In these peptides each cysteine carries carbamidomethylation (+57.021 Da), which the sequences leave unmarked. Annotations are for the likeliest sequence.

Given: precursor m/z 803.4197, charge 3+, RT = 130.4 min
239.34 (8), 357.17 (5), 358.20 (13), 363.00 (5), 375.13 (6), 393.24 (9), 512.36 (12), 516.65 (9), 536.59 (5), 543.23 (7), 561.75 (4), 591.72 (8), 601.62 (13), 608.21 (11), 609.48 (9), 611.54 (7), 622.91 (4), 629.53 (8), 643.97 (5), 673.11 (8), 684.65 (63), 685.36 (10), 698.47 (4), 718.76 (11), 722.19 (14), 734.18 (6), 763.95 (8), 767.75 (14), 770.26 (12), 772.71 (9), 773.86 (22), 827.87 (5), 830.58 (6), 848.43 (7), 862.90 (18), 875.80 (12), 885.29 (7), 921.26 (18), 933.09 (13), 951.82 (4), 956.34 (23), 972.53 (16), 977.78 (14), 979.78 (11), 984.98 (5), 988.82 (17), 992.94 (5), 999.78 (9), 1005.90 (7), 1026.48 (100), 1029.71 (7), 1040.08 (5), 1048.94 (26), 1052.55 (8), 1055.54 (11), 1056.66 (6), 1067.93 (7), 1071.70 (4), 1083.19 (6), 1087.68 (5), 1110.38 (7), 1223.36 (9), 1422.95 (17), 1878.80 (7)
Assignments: 375.13 -> y3 | 512.36 -> y4 | 921.26 -> y17++ | 977.78 -> y18++ | 1026.48 -> y19++ | 684.65 -> y19+++ | 1083.19 -> y20++ | 770.26 -> b7 | 885.29 -> b8 | 956.34 -> b9 | 358.20 -> y3-NH3 | 608.21 -> y5-NH3 | 734.18 -> b14-H2O++ | 1878.80 -> b18-H2O
Match: QDLPNAMN(+0.98)AAEITDKLGLHSLR [likely] or QDLPN(+0.98)AMNAAEITDKLGLHSLR [unlikely]

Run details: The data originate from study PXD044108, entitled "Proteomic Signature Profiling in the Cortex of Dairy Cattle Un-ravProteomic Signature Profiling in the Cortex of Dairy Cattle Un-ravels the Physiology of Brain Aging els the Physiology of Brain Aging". The origin of the sample is Bos taurus. Experimental condition: material: brain cortex; health: healthy; treatment: adult (7-12 years). The enzyme used for digestion was trypsin. The mass spectrometer used was LTQ Orbitrap, with CID as the fragmentation method. Fragment tolerance: 0.5 m/z.